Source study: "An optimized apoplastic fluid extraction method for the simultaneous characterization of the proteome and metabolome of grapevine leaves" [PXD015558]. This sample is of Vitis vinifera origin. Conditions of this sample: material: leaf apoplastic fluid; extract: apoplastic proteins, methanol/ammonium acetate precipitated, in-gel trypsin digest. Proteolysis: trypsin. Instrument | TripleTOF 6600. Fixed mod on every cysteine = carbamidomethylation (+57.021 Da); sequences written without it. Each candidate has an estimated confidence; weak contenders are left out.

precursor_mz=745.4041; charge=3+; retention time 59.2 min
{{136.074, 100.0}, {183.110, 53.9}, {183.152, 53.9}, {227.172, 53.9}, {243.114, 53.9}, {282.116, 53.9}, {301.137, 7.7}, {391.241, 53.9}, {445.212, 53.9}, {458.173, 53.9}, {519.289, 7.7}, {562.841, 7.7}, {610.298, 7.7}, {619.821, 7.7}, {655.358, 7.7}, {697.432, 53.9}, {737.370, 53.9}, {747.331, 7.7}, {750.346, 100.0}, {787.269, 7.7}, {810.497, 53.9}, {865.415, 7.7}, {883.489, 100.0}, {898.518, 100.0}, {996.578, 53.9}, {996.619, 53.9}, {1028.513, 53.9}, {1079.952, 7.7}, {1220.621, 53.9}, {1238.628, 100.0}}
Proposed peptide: VSLLLYHGIPIYQSMQMLK (very likely, 90%)
Mods: none | Theoretical neutral mass: 2233.2003 Da | Explained intensity: 47% | Bond coverage: 7 of 18 | Order taken from the database: V1-G8, P10-I11, S14-M15, M17-K19
Peak assignments: 136.074: imm. Y, 883.489: b8, 1238.628: y10, 227.172: internal-LL, 391.241: y3, 737.370: y6, 996.578: b9, 1028.513: y8, 1220.621: y10-H2O, 519.289: y4, 619.821: y10^2+, 865.415: y7